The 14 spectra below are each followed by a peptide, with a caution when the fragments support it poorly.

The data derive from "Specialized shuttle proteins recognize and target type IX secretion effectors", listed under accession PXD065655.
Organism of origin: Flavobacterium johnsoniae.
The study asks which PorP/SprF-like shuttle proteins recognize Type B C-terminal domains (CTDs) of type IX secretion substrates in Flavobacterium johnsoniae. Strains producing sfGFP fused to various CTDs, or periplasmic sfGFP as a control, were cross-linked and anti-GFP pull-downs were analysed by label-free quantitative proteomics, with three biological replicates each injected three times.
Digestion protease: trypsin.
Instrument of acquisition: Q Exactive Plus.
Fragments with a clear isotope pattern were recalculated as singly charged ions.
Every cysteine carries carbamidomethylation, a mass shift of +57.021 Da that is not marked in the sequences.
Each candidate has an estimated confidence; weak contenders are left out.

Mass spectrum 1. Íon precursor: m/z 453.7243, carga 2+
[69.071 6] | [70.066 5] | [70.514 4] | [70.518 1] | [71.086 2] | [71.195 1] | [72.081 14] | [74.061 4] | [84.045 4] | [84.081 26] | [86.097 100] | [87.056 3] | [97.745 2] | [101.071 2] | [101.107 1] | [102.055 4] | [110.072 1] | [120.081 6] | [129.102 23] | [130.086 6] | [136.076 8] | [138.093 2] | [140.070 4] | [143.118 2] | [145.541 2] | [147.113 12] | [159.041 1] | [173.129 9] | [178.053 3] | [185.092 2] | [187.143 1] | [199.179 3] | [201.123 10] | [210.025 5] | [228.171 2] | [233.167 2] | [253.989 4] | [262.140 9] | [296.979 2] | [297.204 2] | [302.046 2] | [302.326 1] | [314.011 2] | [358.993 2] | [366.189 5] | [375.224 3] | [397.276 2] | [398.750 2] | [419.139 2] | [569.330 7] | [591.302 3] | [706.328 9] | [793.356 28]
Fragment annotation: y1 at 147.113 | y2 at 262.140 | y3 at 375.224 | y5 at 591.302 | y6 at 706.328 | y7 at 793.356 | b2 at 201.123 | y1-H2O at 129.102 | y1-NH3 at 130.086 | a2 at 173.129 | int SDSE at 419.139 | imm. E-H2O at 84.045 | imm. K-NH3 at 84.081 | imm. L/I at 86.097 | imm. K at 101.107 | imm. E at 102.055
Call: ISDSELDK - 0.99
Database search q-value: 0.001; Species: Flavobacterium johnsoniae

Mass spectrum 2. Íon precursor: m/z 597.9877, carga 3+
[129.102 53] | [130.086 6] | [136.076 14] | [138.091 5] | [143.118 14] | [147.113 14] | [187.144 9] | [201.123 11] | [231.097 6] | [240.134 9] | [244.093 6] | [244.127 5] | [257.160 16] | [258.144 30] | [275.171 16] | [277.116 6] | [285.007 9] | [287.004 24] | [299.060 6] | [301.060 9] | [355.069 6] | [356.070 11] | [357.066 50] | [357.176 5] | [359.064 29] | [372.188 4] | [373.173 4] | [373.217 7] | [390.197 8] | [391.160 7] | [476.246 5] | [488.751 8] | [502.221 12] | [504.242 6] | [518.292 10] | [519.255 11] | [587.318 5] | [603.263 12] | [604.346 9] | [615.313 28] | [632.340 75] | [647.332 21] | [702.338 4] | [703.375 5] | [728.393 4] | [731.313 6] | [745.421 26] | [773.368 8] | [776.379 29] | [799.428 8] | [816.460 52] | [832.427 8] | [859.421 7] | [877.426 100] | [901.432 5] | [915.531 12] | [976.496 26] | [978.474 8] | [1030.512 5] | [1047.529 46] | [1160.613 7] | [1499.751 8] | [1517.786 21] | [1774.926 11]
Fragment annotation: y1 at 147.113 | y2 at 275.171 | y2++ at 138.091 | y3 at 390.197 | y4 at 518.292 | y5 at 647.332 | y6 at 776.379 | y7 at 877.426 | y8 at 976.496 | y8++ at 488.751 | y9 at 1047.529 | y10 at 1160.613 | y14++ at 832.427 | b4 at 519.255 | b5 at 632.340 | b6 at 745.421 | b6++ at 373.217 | b7 at 816.460 | b8 at 915.531 | b13 at 1517.786 | y1-H2O at 129.102 | y1-NH3 at 130.086 | y2-H2O at 257.160 | y2-NH3 at 258.144 | y3-H2O at 372.188 | y3-NH3 at 373.173 | y7-H2O at 859.421 | y9-NH3 at 1030.512 | b5-NH3 at 615.313 | b6-NH3 at 728.393 | b7-NH3 at 799.428 | a5 at 604.346 | int VT at 201.123 | int TE at 231.097 | int EN at 244.093 | int KD at 244.127 | int FE at 277.116 | int ENI at 357.176 | int FEN at 391.160 | int FENI at 504.242
Call: KFENIIAVTEEKDQK - 0.99
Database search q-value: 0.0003; Species: Flavobacterium johnsoniae

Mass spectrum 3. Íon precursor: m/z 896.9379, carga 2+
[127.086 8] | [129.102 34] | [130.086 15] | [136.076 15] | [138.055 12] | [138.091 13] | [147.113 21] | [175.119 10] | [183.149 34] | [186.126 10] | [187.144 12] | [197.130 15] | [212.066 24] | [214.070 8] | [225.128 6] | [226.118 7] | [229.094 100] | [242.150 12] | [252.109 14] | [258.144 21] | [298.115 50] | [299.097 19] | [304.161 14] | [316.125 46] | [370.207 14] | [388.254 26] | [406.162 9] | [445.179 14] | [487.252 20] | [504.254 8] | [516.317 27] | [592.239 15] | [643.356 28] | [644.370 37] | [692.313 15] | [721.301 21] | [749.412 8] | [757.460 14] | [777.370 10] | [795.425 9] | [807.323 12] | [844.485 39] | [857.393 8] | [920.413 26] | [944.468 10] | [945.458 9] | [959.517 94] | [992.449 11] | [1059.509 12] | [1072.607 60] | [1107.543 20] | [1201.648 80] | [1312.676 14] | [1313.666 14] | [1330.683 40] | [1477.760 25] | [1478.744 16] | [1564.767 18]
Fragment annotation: y1 at 147.113 | y3 at 388.254 | y4 at 516.317 | y5 at 644.370 | y6 at 757.460 | y7 at 844.485 | y8 at 959.517 | y9 at 1072.607 | y10 at 1201.648 | y11 at 1330.683 | y12 at 1477.760 | y13 at 1564.767 | b2 at 229.094 | b3 at 316.125 | b5 at 592.239 | y1-H2O at 129.102 | y1-NH3 at 130.086 | y2-NH3 at 258.144 | y11-H2O at 1312.676 | y11-NH3 at 1313.666 | b2-NH3 at 212.066 | b3-H2O at 298.115 | b3-NH3 at 299.097 | b4-H2O at 445.179 | int LQ at 242.150 | int LQQ at 370.207 | int FEE at 406.162
Call: NNSFEEIDSLQQIQK - 0.99
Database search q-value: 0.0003; Species: Flavobacterium johnsoniae

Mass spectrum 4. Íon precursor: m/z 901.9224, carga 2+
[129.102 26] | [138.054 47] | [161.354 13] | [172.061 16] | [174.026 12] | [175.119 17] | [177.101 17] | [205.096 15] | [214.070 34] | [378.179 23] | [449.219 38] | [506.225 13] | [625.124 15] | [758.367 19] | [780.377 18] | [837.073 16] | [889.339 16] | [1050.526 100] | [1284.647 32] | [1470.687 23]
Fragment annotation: y3 at 378.179 | y4 at 449.219 | y10 at 1050.526 | y12 at 1284.647 | y14 at 1470.687 | b2 at 205.096 | y1-H2O at 129.102 | a2 at 177.101
Call: GFQGESFSNTSIVACAK - 0.90
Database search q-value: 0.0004; Species: Flavobacterium johnsoniae

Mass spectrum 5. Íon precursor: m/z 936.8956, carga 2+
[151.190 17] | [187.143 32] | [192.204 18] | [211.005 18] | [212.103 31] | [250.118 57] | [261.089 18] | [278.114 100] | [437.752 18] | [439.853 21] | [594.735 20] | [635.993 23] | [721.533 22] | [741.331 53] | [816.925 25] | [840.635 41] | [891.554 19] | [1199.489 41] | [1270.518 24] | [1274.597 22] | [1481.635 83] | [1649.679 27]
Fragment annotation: y10 at 1199.489 | y11 at 1270.518 | y13 at 1481.635 | y13++ at 741.331 | b2 at 278.114 | b2-NH3 at 261.089 | a2 at 250.118 | int NP at 212.103
Call: NYNPNATENDGNCVYK - 0.90
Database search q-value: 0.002; Species: Flavobacterium johnsoniae

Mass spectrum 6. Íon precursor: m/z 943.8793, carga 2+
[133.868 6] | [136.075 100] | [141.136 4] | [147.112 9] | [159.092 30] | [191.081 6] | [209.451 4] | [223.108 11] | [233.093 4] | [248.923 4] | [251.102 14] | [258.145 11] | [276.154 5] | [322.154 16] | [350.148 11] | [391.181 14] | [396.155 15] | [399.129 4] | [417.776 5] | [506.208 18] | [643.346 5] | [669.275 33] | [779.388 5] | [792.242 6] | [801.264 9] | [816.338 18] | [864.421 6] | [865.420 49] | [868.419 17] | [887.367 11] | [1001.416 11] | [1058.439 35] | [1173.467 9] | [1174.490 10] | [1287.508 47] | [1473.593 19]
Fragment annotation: y1 at 147.112 | y2 at 276.154 | y3 at 391.181 | y4 at 506.208 | y5 at 669.275 | y6 at 816.338 | y7 at 887.367 | y8 at 1001.416 | y9 at 1058.439 | y10 at 1173.467 | y11 at 1287.508 | y12 at 1473.593 | b2 at 251.102 | y2-H2O at 258.145 | b2-H2O at 233.093 | b3-H2O at 396.155 | a2 at 223.108 | int YW-CO at 322.154 | int YW at 350.148 | imm. Y at 136.075 | imm. W at 159.092
Call: YSYWNDGNAFYDDEK - 0.99
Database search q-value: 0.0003

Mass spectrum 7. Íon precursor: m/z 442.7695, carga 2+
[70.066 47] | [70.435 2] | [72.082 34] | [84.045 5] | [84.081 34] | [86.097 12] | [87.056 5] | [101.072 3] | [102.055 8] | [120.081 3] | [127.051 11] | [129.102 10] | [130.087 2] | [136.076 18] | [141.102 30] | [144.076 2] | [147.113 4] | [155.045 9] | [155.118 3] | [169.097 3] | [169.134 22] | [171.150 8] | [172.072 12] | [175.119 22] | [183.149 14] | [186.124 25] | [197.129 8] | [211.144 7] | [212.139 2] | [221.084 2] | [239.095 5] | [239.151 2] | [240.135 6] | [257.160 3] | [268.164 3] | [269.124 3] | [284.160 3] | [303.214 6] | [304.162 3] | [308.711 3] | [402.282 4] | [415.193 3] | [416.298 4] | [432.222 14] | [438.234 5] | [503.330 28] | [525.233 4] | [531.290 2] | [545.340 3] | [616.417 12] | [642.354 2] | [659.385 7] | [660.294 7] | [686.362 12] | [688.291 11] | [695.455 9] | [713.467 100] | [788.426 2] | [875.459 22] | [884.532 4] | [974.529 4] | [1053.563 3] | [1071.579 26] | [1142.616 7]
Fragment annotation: y1 at 175.119 | y2 at 303.214 | y3 at 402.282 | y4 at 503.330 | y5 at 616.417 | y5++ at 308.711 | y6 at 713.467 | b2 at 172.072 | b3 at 269.124 | y6-H2O at 695.455 | b2-NH3 at 155.045 | a2 at 144.076 | precursor at 884.532 | int PL-CO at 183.149 | int PL at 211.144 | imm. P at 70.066 | imm. V at 72.082 | imm. K-NH3 at 84.081 | imm. L/I at 86.097 | imm. N at 87.056
Call: GNPLTVKR - 0.99
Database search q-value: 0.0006; Species: Flavobacterium johnsoniae

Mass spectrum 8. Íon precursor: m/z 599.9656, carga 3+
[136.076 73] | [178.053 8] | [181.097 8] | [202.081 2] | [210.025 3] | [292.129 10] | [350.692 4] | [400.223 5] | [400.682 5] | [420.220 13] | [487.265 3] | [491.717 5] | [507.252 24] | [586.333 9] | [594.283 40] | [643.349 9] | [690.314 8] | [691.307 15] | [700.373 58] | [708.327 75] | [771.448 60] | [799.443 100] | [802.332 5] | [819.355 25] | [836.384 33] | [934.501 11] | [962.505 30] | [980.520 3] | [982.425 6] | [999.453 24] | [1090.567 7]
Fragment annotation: y4 at 420.220 | y5 at 507.252 | y6 at 594.283 | y7 at 708.327 | y8 at 836.384 | y9 at 999.453 | b4 at 487.265 | b5 at 586.333 | b6 at 643.349 | b7 at 700.373 | b7++ at 350.692 | b8 at 799.443 | b8++ at 400.223 | b9 at 962.505 | b10 at 1090.567 | y7-H2O at 690.314 | y7-NH3 at 691.307 | y8-NH3 at 819.355 | y9-NH3 at 982.425 | y9-NH3++ at 491.717 | a8 at 771.448 | int NS at 202.081 | int YQ at 292.129 | imm. Y at 136.076
Call: TRTQVGGVYQNSSSTGR - 0.99
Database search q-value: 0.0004; Species: Flavobacterium johnsoniae

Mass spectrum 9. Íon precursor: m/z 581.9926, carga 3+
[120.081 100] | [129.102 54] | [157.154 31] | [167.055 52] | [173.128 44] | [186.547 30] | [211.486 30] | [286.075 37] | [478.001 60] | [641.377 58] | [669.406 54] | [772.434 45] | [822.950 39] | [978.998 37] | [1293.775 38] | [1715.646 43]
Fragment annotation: y6 at 669.406 | y11++ at 641.377 | y13++ at 772.434 | y14++ at 822.950 | a2 at 173.128 | imm. F at 120.081
Call: VTDFIELEKNGIIPR - 0.90
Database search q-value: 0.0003; Species: Flavobacterium johnsoniae

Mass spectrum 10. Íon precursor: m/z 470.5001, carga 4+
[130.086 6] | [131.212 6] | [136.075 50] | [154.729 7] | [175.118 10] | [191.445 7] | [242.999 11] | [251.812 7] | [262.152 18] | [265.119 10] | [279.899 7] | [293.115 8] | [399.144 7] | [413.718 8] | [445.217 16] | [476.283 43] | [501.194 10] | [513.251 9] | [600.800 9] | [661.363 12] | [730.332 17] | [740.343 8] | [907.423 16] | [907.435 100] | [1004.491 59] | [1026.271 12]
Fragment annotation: y1 at 175.118 | y2 at 262.152 | y4 at 476.283 | y6 at 661.363 | b8 at 907.435 | b9 at 1004.491 | b8-H2O++ at 445.217
Call: GVNRHEVDPITGQTISR - 0.90
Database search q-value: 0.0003; Species: Flavobacterium johnsoniae

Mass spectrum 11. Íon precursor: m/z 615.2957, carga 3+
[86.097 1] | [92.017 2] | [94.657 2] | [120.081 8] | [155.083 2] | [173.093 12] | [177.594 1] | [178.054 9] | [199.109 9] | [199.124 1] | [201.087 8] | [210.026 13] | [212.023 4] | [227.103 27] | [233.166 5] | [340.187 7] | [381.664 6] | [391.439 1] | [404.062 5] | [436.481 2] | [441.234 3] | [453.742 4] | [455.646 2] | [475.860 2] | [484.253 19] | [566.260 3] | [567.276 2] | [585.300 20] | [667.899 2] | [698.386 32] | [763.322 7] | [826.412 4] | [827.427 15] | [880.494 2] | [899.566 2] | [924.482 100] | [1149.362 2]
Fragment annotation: y8 at 924.482 | y3-NH3++ at 173.093 | y8-H2O++ at 453.742 | imm. L/I at 86.097 | imm. F at 120.081
Call: TDETFPATGGLQTYTNK - 0.60

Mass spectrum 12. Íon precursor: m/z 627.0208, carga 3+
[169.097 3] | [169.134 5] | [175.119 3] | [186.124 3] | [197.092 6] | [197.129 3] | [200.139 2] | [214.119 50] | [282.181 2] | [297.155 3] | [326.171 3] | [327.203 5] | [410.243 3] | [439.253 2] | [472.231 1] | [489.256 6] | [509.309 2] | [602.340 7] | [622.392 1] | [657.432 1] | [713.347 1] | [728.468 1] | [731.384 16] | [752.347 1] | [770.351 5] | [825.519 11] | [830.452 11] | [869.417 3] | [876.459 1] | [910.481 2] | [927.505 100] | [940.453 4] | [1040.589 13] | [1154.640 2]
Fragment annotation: y6 at 657.432 | y7 at 728.468 | y8 at 825.519 | b7 at 770.351 | b8 at 869.417 | b9 at 940.453 | y2-H2O at 186.124 | b7-H2O at 752.347 | b9-CH4SO at 876.459
Call: HILM(+15.99)DSGVALPAQIVLGK at M+1 - 0.85

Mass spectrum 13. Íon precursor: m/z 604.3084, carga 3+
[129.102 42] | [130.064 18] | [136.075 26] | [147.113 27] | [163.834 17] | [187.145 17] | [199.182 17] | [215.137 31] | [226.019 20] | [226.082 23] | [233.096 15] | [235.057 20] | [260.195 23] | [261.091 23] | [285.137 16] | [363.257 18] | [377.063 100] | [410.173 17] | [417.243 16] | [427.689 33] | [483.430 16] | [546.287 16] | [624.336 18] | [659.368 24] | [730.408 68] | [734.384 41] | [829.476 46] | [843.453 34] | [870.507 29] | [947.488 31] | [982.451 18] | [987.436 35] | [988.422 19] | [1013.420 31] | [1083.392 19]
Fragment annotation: y1 at 147.113 | y4 at 417.243 | y5 at 546.287 | y6 at 659.368 | y7 at 730.408 | y8 at 829.476 | b2 at 285.137 | b7++ at 427.689 | b8 at 982.451 | y1-H2O at 129.102
Call: FHTPENQQVALEAAQK - 0.99
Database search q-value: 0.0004; Species: Flavobacterium johnsoniae

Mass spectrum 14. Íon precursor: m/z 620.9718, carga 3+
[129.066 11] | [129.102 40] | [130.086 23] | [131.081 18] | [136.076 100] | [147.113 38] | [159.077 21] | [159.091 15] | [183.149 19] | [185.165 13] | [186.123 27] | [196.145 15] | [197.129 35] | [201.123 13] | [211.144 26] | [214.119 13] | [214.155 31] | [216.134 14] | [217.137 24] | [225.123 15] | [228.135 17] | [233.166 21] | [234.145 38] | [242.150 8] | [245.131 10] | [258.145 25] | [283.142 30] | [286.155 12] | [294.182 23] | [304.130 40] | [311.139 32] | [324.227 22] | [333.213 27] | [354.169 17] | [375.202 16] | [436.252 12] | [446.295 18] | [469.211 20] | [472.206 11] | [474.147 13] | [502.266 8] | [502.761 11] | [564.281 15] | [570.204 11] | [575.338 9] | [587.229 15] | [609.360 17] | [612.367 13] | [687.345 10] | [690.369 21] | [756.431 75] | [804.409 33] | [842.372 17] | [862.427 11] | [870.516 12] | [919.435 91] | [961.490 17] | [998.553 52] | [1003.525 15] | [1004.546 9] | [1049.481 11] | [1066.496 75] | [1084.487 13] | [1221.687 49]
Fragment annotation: y1 at 147.113 | y2 at 234.145 | y3 at 333.213 | y4 at 446.295 | y5 at 575.338 | y6 at 690.369 | y7 at 804.409 | y8 at 919.435 | y9 at 1066.496 | b2 at 159.077 | b4 at 469.211 | y1-H2O at 129.102 | y1-NH3 at 130.086 | y2-H2O at 216.134 | y9-NH3 at 1049.481 | b3-H2O at 304.130 | b5-H2O at 564.281 | a2 at 131.081 | int FIN at 375.202 | int NDEL at 472.206 | int DNDE at 474.147 | imm. Y at 136.076
Call: GTYFINVFDNDELVSK - 0.99
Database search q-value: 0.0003